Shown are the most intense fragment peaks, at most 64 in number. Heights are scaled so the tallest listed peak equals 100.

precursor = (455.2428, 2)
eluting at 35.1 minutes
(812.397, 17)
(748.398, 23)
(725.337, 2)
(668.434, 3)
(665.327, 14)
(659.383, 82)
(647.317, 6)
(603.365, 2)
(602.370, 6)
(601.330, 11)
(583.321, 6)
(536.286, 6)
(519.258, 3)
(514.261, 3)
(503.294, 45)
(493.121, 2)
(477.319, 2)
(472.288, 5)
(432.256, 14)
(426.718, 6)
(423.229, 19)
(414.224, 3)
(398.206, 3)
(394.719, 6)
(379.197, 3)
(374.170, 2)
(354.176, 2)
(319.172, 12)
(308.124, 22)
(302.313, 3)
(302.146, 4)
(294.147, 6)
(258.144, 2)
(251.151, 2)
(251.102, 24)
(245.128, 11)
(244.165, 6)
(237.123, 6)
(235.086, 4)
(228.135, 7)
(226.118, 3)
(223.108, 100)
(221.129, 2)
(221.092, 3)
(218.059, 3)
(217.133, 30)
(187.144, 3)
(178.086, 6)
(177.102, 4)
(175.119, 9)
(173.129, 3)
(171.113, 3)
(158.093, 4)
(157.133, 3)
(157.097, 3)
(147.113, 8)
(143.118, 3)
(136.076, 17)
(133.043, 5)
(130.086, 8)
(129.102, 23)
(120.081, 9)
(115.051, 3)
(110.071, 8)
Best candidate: SYGVAIGSR, almost certain
PTMs: none | Elemental formula: C39H64N12O13 | Calculated mass: 908.4716 Da | Explained intensity: 57% | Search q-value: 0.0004 | Protein's organism: Phaffia rhodozyma | Precursor neutral mass: 908.471 Da | Order not fixed by the main ion series: S1-Y2, G7-S8
Annotated peaks:
(812.397, 17) <?>
(748.398, 23) <?>
(725.337, 2) <?>
(668.434, 3) <?>
(665.327, 14) <?>
(659.383, 82) <y7>
(647.317, 6) <?>
(603.365, 2) <?>
(602.370, 6) <?>
(601.330, 11) <?>
(583.321, 6) <?>
(536.286, 6) <?>
(519.258, 3) <?>
(514.261, 3) <?>
(503.294, 45) <y5>
(493.121, 2) <?>
(477.319, 2) <?>
(472.288, 5) <?>
(432.256, 14) <y4>
(426.718, 6) <?>
(423.229, 19) <?>
(414.224, 3) <?>
(398.206, 3) <?>
(394.719, 6) <?>
(379.197, 3) <?>
(374.170, 2) <?>
(354.176, 2) <?>
(319.172, 12) <y3>
(308.124, 22) <b3>
(302.313, 3) <?>
(302.146, 4) <y3-NH3>
(294.147, 6) <?>
(258.144, 2) <int. IGS>
(251.151, 2) <?>
(251.102, 24) <b2>
(245.128, 11) <?>
(244.165, 6) <?>
(237.123, 6) <?>
(235.086, 4) <?>
(228.135, 7) <int. GVA>
(226.118, 3) <?>
(223.108, 100) <a2>
(221.129, 2) <?>
(221.092, 3) <int. YG>
(218.059, 3) <?>
(217.133, 30) <?>
(187.144, 3) <?>
(178.086, 6) <?>
(177.102, 4) <?>
(175.119, 9) <y1>
(173.129, 3) <?>
(171.113, 3) <int. VA>
(158.093, 4) <y1-NH3>
(157.133, 3) <?>
(157.097, 3) <int. GV>
(147.113, 8) <?>
(143.118, 3) <int. VA-CO>
(136.076, 17) <imm(Y)>
(133.043, 5) <?>
(130.086, 8) <?>
(129.102, 23) <int. GV-CO>
(120.081, 9) <?>
(115.051, 3) <?>
(110.071, 8) <?>

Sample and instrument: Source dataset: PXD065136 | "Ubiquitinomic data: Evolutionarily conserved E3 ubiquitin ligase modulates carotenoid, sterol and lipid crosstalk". Sample origin: Phaffia rhodozyma. Recorded for this sample: strain: CBS 6938; material: cells; time: 12 h culture; extract: K-ε-GG ubiquitin remnant peptide enrichment. Peptides were generated by digestion with trypsin. These are HCD spectra acquired on Q Exactive HF-X.